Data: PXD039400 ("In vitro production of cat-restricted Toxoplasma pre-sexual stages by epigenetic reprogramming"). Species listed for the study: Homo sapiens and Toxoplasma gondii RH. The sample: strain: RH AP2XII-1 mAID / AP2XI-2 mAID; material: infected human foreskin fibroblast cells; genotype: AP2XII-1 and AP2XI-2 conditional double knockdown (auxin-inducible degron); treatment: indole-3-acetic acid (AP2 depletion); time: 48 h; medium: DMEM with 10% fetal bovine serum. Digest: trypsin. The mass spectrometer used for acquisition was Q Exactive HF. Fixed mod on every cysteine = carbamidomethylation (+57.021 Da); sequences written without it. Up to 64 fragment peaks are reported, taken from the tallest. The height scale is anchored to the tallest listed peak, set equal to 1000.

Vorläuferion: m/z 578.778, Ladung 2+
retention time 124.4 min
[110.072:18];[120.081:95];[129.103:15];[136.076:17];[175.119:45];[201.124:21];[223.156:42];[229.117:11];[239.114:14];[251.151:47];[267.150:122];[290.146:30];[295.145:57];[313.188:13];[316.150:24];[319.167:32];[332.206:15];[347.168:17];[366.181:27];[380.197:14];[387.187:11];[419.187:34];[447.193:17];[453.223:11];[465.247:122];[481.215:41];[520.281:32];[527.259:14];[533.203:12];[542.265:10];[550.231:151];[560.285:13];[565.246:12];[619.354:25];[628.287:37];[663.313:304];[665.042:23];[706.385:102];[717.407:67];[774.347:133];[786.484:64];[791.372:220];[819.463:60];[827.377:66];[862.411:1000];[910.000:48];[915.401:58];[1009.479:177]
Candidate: FFAQLMEDR
Certainty: 0.99
PTMs: none
Elemental formula: C52H77N13O15S
Monoisotopic mass: 1155.5383 Da
Measured neutral mass: 1155.541 Da
Order not fixed by the main ion series: none
Fragment annotation: 175.12: y1 | 290.15: y2 | 419.19: y3 | 550.23: y4 | 663.31: y5 | 791.37: y6 | 862.41: y7 | 1009.48: y8 | 295.15: b2 | 366.18: b3 | 533.20: y4-NH3 | 774.35: y6-NH3 | 387.19: y6-H2O 2+ | 267.15: a2 | 313.19: internal-AQL | 120.08: immonium F
Probable co-eluting peptide: THNGAFTGEISVEMIK/3 at m/z 578.62, with 239.11: b2 | 481.22: b5 | 520.28: y4 | 619.35: y5 | 628.29: b6 | 706.39: y6 | 819.46: y7 | 915.40: b9